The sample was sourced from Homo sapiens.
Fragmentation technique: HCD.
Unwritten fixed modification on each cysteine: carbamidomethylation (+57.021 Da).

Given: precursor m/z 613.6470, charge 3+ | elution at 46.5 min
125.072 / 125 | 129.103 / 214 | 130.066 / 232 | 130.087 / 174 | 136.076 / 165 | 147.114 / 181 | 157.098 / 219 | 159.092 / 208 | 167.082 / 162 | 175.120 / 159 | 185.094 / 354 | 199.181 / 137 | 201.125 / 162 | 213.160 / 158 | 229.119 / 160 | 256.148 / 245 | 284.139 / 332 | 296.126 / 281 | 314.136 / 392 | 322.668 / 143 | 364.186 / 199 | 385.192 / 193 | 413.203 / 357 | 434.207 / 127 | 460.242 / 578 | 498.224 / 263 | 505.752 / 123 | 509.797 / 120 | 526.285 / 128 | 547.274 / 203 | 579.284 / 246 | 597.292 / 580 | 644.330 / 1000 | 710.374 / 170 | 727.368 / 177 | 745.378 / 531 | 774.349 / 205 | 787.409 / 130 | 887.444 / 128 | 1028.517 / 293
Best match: PSPSEVITPWTPSPSEK - 0.99
Modified residues: none
Monoisotopic mass: 1837.9098 Da
Error: +5.1 ppm
Protein: Smoothelin-like protein 2 (SMTNL2, Q2TAL5)
Protein positions: 229-245
Observed mass: 1837.919 Da
Peaks accounted for:
y1-H2O+ 129.10
y2-NH3++ 130.07
y1-NH3+ 130.09
y1+ 147.11
a2+ 157.10
imm W 159.09
b2-H2O+ 167.08
b2+ 185.09
int. EV-CO 201.13
int. VI 213.16
int. EV 229.12
int. PW-CO 256.15
int. PW 284.14
int. PSE-H2O 296.13
int. PSE 314.14
y6++ 322.67
y7-H2O++ 364.19
int. TPW 385.19
int. PSEV 413.20
y4+ 460.24
b5+ 498.22
y9-H2O++ 505.75
y5+ 547.27
b6-H2O+ 579.28
b6+ 597.29
y6+ 644.33
b7+ 710.37
y7-H2O+ 727.37
y7+ 745.38
y9+ 1028.52